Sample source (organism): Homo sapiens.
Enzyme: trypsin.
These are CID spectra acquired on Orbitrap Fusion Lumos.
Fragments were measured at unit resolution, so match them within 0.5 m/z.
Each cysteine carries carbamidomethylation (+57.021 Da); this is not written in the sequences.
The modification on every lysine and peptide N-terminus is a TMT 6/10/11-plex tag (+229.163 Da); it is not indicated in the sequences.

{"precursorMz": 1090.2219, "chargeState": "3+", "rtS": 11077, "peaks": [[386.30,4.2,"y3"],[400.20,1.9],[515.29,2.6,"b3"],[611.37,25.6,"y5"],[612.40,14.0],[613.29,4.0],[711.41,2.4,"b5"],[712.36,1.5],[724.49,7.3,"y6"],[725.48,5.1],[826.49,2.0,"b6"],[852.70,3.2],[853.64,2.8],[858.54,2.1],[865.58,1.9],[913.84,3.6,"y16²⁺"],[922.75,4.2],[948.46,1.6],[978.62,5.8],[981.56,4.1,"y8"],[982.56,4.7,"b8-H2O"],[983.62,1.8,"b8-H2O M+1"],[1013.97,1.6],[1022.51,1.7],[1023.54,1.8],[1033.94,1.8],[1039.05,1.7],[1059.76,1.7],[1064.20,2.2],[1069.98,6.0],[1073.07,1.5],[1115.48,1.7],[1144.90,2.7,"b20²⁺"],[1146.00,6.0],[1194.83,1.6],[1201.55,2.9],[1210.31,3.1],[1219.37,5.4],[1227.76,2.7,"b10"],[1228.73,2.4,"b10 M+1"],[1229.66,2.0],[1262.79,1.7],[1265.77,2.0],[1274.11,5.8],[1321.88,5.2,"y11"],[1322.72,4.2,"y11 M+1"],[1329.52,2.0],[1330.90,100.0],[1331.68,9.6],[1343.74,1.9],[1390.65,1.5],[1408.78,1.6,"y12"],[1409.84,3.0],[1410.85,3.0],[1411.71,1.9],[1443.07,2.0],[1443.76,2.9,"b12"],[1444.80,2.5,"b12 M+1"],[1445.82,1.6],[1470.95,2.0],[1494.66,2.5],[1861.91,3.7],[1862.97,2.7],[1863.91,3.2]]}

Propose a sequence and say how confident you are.
  VADPVDSSNLDTCGSISQVIEQLPQPNR (confidence 99%)